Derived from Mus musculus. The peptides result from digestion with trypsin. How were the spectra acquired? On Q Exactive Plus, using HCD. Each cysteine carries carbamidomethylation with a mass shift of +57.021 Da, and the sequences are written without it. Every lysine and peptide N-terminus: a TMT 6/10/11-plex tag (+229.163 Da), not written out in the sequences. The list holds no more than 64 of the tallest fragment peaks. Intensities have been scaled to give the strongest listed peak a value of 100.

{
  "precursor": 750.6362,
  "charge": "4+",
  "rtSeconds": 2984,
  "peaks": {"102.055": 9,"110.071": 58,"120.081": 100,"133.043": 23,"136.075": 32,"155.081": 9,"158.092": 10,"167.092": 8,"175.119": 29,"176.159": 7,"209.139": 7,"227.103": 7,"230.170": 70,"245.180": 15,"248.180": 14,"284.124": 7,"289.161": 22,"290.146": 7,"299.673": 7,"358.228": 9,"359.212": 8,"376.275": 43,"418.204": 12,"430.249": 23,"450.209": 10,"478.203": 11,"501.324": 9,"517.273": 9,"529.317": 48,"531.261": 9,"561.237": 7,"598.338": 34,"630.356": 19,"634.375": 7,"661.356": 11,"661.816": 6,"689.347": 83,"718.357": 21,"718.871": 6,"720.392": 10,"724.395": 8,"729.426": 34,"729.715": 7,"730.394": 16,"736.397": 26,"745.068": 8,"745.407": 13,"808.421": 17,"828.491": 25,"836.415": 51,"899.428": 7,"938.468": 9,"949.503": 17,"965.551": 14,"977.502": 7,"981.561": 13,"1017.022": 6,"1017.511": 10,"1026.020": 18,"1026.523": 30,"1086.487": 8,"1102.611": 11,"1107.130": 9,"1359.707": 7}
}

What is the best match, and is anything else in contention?
1) EAVCFIPGEGHTLQEHHVVLVEGGR - 99%

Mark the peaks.
m/z 120.08: imm. F
m/z 689.35: b4
m/z 230.17: tag ion
m/z 110.07: imm. H
m/z 836.42: b5
m/z 529.32: b3
m/z 729.43: y7
m/z 1026.52: y19++ 13C
m/z 175.12: y1
m/z 828.49: y8
m/z 430.25: b2
m/z 133.04: imm. C(cam)
m/z 289.16: y3
m/z 630.36: y6
m/z 1026.02: y19++
m/z 808.42: a5
m/z 949.50: b6
m/z 965.55: y9
m/z 418.20: y4
m/z 478.20: int PGEGH
m/z 661.36: a4
m/z 1102.61: y10
m/z 158.09: y1-NH3
m/z 1017.51: y19-NH3++
m/z 155.08: int PG
m/z 102.06: imm. E
m/z 501.32: a3
m/z 517.27: y5
m/z 359.21: b1
m/z 977.50: y18++
m/z 284.12: int PGE
m/z 1359.71: y12
m/z 1017.02: y19-H2O++

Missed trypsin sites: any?
It has none.

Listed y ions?
y1, y3, y4, y5, y6, y7, y8, y9, y10, y12, y18 and y19.